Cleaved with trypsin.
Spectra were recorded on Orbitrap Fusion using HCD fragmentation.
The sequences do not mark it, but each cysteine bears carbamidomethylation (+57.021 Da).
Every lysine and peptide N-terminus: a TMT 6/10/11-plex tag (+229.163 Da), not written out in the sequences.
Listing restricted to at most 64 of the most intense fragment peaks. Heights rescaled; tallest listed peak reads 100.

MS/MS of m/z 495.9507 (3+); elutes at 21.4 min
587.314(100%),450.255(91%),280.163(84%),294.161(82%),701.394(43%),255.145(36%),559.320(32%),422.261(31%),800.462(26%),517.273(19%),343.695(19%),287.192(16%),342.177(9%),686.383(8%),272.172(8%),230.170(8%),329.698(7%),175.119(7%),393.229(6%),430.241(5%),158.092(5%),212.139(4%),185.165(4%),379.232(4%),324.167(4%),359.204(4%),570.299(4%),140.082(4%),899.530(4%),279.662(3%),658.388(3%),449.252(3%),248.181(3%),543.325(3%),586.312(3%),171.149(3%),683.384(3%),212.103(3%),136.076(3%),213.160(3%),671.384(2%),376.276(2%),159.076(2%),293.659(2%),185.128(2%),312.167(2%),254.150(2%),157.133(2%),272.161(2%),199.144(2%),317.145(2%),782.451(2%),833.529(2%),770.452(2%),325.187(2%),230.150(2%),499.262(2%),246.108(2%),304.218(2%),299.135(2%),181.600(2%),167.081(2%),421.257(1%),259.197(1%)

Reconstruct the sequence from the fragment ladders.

A precursor at m/z 495.9507 with charge 3+ means a neutral mass of 1484.830 Da.

y-ion series, C-terminus onward, starting at 19.018 (water plus a proton):
y1 175.119: +156.101 = R
y2 272.172: +97.053 = P
y3 359.204: +87.032 = S
y4 430.241: +71.037 = A
y5 517.273: +87.032 = S
y7 701.394: +184.121 = a gap, perhaps A + L/I
y8 800.462: +99.068 = V
y9 899.530: +99.068 = V
From the final y ion to the whole peptide (MH+): 586.31 = a gap, left open

b series, N-terminal end first, starting from the mass of a proton (1.007):
b1 287.192: +286.185 = G with the terminal +229.16
b2 450.255: +163.063 = Y
b3 587.314: +137.059 = H
b4 686.383: +99.069 = V

Reading, N- to C-terminus: GYHVV<gap 184.121>SASPR (unresolved stretches are given as masses).

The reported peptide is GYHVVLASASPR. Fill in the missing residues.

- LA: calculated 184.121, observed 184.121
Its calculated mass is 1484.830 Da, and the precursor gives 1484.830.

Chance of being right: 99%
Peak assignments:
mz,ion
136.076,imm Y
157.133,int(LA-28)
158.092,y1-17
159.076,int(AS)
171.149,int(VV-28)
175.119,y1
185.128,int(LA)
185.165,int(VL-28)
199.144,int(VV)
213.160,int(VL)
230.170,intact tag
246.108,int(SAS)
254.150,int(LAS-18)
255.145,y2-17
259.197,a1
272.161,int(LAS)
272.172,y2
287.192,b1
294.161,b3^2
317.145,int(ASAS)
342.177,y3-17
343.695,b4^2
359.204,y3
393.229,b5^2
422.261,a2
430.241,y4
450.255,b2
499.262,y5-18
517.273,y5
559.320,a3
570.299,y6-18
587.314,b3
658.388,a4
683.384,y7-18
686.383,b4
701.394,y7
782.451,y8-18
800.462,y8
899.530,y9